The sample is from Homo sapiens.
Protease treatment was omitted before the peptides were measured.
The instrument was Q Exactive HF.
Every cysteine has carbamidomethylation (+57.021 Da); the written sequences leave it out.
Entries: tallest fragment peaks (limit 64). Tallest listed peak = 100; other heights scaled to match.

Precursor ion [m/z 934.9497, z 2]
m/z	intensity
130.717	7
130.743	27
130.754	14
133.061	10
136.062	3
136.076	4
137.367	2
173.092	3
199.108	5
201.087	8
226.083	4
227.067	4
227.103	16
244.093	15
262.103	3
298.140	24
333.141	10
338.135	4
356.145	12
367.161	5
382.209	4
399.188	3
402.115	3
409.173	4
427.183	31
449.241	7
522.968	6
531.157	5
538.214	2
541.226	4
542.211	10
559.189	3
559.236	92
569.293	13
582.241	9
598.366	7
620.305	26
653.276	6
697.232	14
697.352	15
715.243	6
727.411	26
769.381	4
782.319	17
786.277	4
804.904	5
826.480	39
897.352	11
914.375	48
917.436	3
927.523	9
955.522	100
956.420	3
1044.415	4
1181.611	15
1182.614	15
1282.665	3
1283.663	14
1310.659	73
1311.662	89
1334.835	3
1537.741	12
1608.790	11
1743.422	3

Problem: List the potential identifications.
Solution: ISRQLEVEPEEPEAEN
Match probability: 0.99
Competing matches: none found

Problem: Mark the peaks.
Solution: 133.061 y(1) +N | 262.103 y(2) +E | 333.141 y(3) +A | 559.236 y(5) +PE | 914.375 y(8) +PEE | 598.366 b(5) | 727.411 b(6) +E | 826.480 b(7) +V | 955.522 b(8) +E | 1181.611 b(10) +PE | 1310.659 b(11) +E | 244.093 y(2)-H2O | 541.226 y(5)-H2O | 542.211 y(5)-NH3 | 897.352 y(8)-NH3 | 927.523 a(8) | 1282.665 a(11) | 173.092 int EA-CO | 199.108 int EP-CO | 201.087 int EA | 227.103 int EP | 298.140 int PEA | 338.135 int EPE-H2O | 356.145 int EPE | 427.183 int EPEA | 582.241 int PEEPE | 653.276 int PEEPEA | 1182.614 b(10) 13C | 1311.662 b(11) 13C

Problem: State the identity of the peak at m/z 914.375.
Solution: m/z 914.375 is y(8): the last 8 residues (PEEPEAEN), charge 1+.

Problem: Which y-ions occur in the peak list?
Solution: y1, y2, y3, y5 and y8.